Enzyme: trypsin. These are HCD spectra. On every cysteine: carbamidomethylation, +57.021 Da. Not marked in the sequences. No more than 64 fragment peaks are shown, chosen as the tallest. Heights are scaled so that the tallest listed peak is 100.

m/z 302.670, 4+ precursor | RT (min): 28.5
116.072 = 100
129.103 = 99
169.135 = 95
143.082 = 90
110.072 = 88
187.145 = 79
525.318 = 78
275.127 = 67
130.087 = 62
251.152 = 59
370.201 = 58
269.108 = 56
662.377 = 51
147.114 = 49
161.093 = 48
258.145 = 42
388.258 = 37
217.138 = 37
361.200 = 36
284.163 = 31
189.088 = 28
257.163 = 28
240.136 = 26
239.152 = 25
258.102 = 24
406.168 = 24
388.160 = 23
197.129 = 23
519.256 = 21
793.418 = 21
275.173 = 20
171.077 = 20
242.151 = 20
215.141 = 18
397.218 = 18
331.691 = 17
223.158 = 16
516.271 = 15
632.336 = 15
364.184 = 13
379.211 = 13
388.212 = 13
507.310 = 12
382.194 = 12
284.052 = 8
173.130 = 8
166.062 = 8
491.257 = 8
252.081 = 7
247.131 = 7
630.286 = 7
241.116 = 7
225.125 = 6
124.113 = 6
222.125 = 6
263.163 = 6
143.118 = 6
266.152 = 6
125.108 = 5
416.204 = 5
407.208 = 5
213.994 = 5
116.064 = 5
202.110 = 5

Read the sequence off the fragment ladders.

At charge 4+, a precursor m/z of 302.670 gives a neutral mass of 1206.651 Da.

y ions: C-terminus first, starting mass water plus a proton (19.018):
y1 147.114: +128.096 = K
y2 275.173: +128.059 = Q
y3 388.258: +113.085 = L/I
y4 525.318: +137.060 = H
y5 662.377: +137.059 = H
y6 793.418: +131.041 = M
What remains between the final y ion and the whole peptide (MH+)? 414.24 = residues not identified by this step

Putting the steps together: <414.24>MHHLQK. This is not a full sequence. I and L are not distinguished.

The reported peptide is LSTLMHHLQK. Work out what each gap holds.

Gap 414.24 -> LSTL (414.248)
The whole peptide comes to 1206.654 Da, against 1206.651 measured.

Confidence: 90%
Fragment matches: 129.103 [y1-H2O], 110.072 [immonium H], 525.318 [y4], 130.087 [y1-NH3], 662.377 [y5], 147.114 [y1], 258.145 [y2-NH3], 388.258 [y3], 284.163 [b3-H2O], 257.163 [y2-H2O], 406.168 [MHH internal], 519.256 [LMHH internal], 793.418 [y6], 275.173 [y2], 331.691 [y5^2], 516.271 [HHLQ internal], 379.211 [HLQ internal], 388.212 [HHL internal], 507.310 [y4-H2O], 382.194 [LMH internal], 173.130 [a2], 263.163 [y4^2]